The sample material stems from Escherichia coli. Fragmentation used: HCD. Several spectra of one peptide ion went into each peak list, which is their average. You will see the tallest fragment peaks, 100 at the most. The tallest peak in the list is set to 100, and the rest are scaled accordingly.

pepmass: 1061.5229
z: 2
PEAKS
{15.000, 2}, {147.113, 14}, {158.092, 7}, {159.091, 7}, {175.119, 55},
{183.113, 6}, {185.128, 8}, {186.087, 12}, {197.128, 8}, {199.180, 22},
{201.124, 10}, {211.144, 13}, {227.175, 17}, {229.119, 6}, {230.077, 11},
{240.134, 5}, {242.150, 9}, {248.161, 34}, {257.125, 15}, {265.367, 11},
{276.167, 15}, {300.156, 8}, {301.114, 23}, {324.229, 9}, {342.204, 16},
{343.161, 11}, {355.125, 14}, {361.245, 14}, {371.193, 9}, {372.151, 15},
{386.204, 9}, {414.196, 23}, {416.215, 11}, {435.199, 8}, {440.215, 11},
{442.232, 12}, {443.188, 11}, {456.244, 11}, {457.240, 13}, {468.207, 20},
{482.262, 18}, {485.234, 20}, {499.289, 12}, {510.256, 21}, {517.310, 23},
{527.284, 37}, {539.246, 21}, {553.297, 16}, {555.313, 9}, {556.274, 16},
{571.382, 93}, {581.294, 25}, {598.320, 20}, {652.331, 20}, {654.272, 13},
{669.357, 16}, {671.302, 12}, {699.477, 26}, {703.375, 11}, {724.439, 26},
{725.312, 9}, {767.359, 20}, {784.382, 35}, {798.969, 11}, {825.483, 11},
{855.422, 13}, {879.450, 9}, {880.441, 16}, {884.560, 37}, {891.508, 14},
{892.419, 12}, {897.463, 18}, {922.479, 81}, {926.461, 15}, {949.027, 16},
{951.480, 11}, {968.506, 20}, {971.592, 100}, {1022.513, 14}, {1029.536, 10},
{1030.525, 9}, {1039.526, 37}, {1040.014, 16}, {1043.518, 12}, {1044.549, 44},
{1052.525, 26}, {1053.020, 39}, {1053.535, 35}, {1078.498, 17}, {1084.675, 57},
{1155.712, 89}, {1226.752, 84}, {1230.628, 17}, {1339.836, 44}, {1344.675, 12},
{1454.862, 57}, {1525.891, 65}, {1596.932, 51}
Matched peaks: [(175.119, "y1 +R"), (276.167, "y2 +T"), (517.310, "y4 +QL"), (703.375, "y6 +GE"), (1044.549, "y9 +PMI"), (1230.628, "y10 +W"), (1344.675, "y11 +N"), (922.479, "y15 2+"), (435.199, "b3 +YDR"), (892.419, "b7"), (1078.498, "b8 +W"), (158.092, "y1-NH3"), (1052.525, "precursor-H2O 2+"), (1053.020, "precursor-NH3 2+"), (159.091, "immonium W"), (1053.535, "precursor-NH3 2+ isotope")]
Sequence: YDRETLNWPMIGEQLTR - 0.99
Modifications: none
Calculated monoisotopic mass: 2121.0313 Da
Residues the ladder does not order: Y1-D2, E4-L6, P9-I11, G12-E13, Q14-L15